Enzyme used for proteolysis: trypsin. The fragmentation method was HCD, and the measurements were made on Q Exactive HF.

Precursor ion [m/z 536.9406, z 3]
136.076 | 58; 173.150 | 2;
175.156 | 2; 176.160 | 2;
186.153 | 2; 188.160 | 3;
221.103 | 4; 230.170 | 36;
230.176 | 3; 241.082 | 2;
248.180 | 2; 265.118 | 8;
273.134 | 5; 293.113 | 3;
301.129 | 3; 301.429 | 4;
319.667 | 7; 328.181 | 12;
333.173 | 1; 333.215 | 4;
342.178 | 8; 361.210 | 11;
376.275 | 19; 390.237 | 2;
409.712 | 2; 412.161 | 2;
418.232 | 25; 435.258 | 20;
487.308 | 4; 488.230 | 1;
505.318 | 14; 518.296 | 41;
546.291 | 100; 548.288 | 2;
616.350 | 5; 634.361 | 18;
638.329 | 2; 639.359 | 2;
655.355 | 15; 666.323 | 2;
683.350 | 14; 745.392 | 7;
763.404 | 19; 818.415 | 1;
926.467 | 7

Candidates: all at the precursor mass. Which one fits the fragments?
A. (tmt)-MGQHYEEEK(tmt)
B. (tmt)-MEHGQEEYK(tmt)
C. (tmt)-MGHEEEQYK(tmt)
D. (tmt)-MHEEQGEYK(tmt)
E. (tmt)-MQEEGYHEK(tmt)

(tmt)-MGQHYEEEK(tmt), labeled A. Matched fragment ions of the b and y series: 11 for A, 2 for B, 3 for C, 2 for D and 3 for E.

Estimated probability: 0.99
Labelled peaks: 376.275 -> y_1, 505.318 -> y_2, 634.361 -> y_3, 763.404 -> y_4, 926.467 -> y_5, 361.210 -> b_1, 418.232 -> b_2, 546.291 -> b_3, 683.350 -> b_4, 342.178 -> b_4^2+, 488.230 -> b_6^2+, 487.308 -> y_2-18, 616.350 -> y_3-18, 745.392 -> y_4-18, 666.323 -> b_4-17, 333.173 -> b_4-18^2+, 333.215 -> a_1, 390.237 -> a_2, 518.296 -> a_3, 655.355 -> a_4, 265.118 -> internal YE-28, 273.134 -> internal HY-28, 293.113 -> internal YE, 301.129 -> internal HY, 136.076 -> Imm-Y, 230.170 -> cleaved tag